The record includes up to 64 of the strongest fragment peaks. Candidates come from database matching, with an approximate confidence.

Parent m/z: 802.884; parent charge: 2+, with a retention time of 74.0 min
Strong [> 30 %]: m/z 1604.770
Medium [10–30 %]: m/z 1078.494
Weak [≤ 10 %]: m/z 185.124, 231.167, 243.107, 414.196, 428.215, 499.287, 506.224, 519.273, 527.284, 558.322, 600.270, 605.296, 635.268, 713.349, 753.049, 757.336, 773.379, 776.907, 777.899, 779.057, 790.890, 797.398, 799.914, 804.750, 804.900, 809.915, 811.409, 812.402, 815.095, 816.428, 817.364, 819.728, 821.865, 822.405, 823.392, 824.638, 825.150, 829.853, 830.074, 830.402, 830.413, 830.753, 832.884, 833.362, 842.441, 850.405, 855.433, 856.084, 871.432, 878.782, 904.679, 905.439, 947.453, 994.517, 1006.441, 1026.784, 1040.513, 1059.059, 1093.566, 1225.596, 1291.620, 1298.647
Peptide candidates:
  IAENVMSFLDLESH - good, 90%
Modified residues: none; Calculated monoisotopic mass: 1603.7552 Da; Explained intensity: 54%; Backbone bonds with an ion: 7 of 13; From protein: Vitamin B12-dependent ribonucleotide reductase (CPM_1941, A0A1N5WV52); Organism: Cuniculiplasma divulgatum; Observed mass: 1603.753 Da; Cleavage: one end was not made by the enzyme; Stretches of unproven order: I1-E3, S7-F8, D10-E12, S13-H14
Peak assignments:
- 243.107: y_2 +SH
- 600.270: y_5 +DLE
- 713.349: y_6 +L
- 947.453: y_8 +SF
- 1078.494: y_9 +M
- 1291.620: y_11 +NV
- 428.215: b_4
- 527.284: b_5 +V
- 499.287: a_5
- 1604.770: parent

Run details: Sampled organism(s): Cuniculiplasma divulgatum. The study asks how the acidophilic archaeon Cuniculiplasma divulgatum responds to a short cold shock. Triplicate exponential cultures grown at 37 °C were split; one half was placed at 0 °C for 3 h while the other half stayed at 37 °C, and intracellular proteomes were compared by label-free quantification. Recorded for this sample: strain: S5 (JCM 30642T); material: cells; medium: modified DSMZ medium 88. Peptides were generated by digestion with trypsin.